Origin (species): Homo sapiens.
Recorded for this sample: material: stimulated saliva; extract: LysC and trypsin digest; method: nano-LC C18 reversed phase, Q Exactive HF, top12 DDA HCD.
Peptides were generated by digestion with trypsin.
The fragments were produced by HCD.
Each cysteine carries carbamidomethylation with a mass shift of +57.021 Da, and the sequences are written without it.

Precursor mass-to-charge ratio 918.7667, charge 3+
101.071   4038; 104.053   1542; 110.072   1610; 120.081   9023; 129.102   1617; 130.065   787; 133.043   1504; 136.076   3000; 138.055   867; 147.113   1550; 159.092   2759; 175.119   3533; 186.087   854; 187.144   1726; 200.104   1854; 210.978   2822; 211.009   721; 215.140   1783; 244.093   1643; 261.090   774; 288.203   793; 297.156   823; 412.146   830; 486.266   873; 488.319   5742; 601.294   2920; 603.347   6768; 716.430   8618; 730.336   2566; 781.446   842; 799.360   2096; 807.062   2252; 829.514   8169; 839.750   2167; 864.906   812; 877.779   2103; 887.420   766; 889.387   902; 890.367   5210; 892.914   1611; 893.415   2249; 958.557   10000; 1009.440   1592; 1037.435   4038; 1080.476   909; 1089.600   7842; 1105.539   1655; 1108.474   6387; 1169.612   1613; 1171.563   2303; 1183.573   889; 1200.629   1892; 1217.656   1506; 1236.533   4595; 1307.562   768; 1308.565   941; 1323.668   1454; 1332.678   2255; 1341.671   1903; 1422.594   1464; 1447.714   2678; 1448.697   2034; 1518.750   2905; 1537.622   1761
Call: SRELDECFAQAN(+0.98)DQMEILDSLIR (0.99)
Modifications: deamidation on N12
Formula: C114H184N32O43S2
Mass error: +5.3 ppm
Explained intensity: 70%
Bond coverage: 18 of 22
Protein: Desmoplakin (DSP, P15924)
Protein positions: 104-126
Identified fragments:
- y8, 958.56
- immonium F, 120.08
- y6, 716.43
- y7, 829.51
- y9, 1089.60
- y5, 603.35
- b9, 1108.47
- y4, 488.32
- b7, 890.37
- b10, 1236.53
- immonium Q, 101.07
- b8, 1037.44
- y1, 175.12
- b5, 601.29
- y13, 1518.75
- y12, 1447.71
- b6, 730.34
- y11, 1332.68
- y10-NH3, 1200.63
- int(AQ), 200.10
- b13, 1537.62
- int(DQ), 244.09
- a8, 1009.44
- immonium M, 104.05
- y10, 1217.66
- immonium C(cam), 133.04
- b12, 1422.59
- b11 M+1, 1308.57
- a9, 1080.48
- b4, 486.27
- y2, 288.20
- int(ME), 261.09
- b11, 1307.56